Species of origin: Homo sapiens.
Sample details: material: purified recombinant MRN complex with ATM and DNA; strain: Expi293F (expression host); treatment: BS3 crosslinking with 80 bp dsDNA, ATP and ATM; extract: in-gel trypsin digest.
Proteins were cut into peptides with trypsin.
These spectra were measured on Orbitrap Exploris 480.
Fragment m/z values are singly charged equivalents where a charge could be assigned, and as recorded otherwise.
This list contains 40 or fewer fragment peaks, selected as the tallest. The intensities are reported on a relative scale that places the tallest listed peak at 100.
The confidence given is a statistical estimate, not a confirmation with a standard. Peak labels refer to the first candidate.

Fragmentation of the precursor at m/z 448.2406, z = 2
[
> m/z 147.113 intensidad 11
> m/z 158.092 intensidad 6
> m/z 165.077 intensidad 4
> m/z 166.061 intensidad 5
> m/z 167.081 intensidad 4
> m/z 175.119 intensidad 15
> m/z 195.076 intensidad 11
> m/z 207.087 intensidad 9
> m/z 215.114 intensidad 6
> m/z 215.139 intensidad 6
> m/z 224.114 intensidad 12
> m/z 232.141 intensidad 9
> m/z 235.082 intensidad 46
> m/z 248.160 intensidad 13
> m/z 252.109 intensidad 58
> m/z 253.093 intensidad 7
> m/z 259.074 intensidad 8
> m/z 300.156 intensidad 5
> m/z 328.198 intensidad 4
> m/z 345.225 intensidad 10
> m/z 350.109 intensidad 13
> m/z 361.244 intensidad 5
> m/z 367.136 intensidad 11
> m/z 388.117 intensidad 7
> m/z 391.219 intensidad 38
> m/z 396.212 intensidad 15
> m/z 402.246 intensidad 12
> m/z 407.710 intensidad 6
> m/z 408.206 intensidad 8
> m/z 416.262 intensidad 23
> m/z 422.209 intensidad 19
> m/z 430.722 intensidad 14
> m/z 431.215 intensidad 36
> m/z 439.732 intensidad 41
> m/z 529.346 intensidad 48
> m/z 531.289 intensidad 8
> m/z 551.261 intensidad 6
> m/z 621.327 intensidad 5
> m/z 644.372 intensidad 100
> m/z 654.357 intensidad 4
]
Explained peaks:
175.119: y1
232.141: y2
345.225: y3
416.262: y4
529.346: y5
644.372: y6
391.219: y7(2+)
252.109: b2
367.136: b3
551.261: b5
158.092: y1-NH3
215.114: y2-NH3
328.198: y3-NH3
235.082: b2-NH3
350.109: b3-NH3
224.114: a2
439.732: prec-NH3(2+)
253.093: int. HN[+0.9840]
300.156: int. N[+0.9840]LA
Top candidate: NHN[+0.9840]LALGR
Conf.: 99%
Modifications: deamidation on N3 | Chemical formula: C37H62N14O12 | Calculated mass: 894.4672 Da | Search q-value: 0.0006 | Source protein: DNA repair protein RAD50 (RAD50, Q92878) | Observed mass: 894.467 Da